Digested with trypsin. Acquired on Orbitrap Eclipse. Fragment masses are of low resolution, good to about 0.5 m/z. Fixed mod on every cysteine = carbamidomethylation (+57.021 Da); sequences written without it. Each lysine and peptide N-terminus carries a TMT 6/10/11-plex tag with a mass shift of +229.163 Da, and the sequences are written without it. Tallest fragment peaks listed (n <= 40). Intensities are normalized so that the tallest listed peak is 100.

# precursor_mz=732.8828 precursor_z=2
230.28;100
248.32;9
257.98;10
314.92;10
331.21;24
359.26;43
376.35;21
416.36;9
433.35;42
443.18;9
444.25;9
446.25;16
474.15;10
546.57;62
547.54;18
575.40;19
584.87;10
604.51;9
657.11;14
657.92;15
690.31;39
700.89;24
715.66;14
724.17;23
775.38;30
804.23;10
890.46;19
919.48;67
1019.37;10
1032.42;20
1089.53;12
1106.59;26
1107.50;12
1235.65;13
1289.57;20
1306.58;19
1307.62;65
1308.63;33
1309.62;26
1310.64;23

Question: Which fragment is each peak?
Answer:
mz,ion
919.48,b6
546.57,y3
359.26,b1
433.35,y2
690.31,b4
775.38,y5
1106.59,y8
331.21,a1
724.17,p-H2O^2
376.35,y1
1032.42,b7
890.46,y6
575.40,b3
547.54,y3 13C
446.25,b2
1107.50,y8 13C
1089.53,b8
416.36,y2-NH3

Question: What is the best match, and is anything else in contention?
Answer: ESEDNDLGK [very high, 99%]